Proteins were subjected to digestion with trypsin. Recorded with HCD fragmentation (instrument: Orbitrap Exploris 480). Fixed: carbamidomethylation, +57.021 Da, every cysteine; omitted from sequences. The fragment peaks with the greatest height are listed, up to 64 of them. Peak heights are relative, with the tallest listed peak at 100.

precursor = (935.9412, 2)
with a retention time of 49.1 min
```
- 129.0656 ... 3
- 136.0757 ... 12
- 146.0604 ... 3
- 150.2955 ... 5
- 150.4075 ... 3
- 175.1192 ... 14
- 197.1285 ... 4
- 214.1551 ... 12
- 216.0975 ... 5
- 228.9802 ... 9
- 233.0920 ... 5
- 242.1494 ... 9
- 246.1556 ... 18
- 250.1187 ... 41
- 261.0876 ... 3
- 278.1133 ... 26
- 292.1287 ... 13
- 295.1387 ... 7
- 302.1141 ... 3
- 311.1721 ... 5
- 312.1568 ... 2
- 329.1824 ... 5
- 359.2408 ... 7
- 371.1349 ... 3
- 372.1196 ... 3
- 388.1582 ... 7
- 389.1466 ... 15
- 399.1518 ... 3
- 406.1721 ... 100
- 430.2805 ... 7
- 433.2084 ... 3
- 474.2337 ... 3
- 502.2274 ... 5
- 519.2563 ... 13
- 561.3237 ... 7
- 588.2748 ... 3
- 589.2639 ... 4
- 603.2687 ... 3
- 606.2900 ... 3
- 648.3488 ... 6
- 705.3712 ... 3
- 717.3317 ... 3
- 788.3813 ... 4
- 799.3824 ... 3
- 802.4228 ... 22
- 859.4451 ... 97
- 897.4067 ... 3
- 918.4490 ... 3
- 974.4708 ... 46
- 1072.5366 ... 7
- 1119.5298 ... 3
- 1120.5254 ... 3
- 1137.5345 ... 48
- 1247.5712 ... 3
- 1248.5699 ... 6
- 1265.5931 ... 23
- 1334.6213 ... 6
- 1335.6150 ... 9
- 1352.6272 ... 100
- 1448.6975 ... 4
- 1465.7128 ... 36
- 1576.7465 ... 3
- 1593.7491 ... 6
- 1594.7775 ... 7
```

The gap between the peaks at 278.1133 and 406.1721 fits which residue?
For a gap of 128.0588, the match is glutamine (Q), with residue mass 128.0586.

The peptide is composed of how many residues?
17 amino acid residues.

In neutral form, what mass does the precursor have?
First m/z − 1.00728, then × 2: 1869.868 Da.

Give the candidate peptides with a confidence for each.
NYQISQYDGPGSMAIAR
Assignment confidence: 99%

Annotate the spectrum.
[(136.0757, "Y immonium"), (175.1192, "y1"), (214.1551, "int(QI-CO)"), (216.0975, "int(SQ)"), (242.1494, "int(QI)"), (246.1556, "y2"), (250.1187, "a2"), (261.0876, "b2-NH3"), (278.1133, "b2"), (292.1287, "int(YQ)"), (311.1721, "int(QIS-H2O)"), (329.1824, "int(QIS)"), (359.2408, "y3"), (388.1582, "b3-H2O"), (389.1466, "b3-NH3"), (406.1721, "b3"), (430.2805, "y4"), (502.2274, "b4-NH3"), (519.2563, "b4"), (561.3237, "y5"), (588.2748, "b5-H2O"), (589.2639, "b5-NH3"), (606.2900, "b5"), (648.3488, "y6"), (705.3712, "y7"), (788.3813, "y15-H2O 2+"), (802.4228, "y8"), (859.4451, "y9"), (897.4067, "b7"), (974.4708, "y10"), (1119.5298, "y11-H2O"), (1120.5254, "y11-H2O 13C"), (1137.5345, "y11"), (1248.5699, "y12-NH3"), (1265.5931, "y12"), (1334.6213, "y13-H2O"), (1335.6150, "y13-H2O 13C"), (1352.6272, "y13"), (1465.7128, "y14"), (1576.7465, "y15-NH3")]

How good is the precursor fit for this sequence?
m/z (calc) = 935.9412; error = -0.1 ppm.

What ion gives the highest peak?
At m/z 406.1721: b3, corresponding to the first 3 residues (NYQ), charge 1+.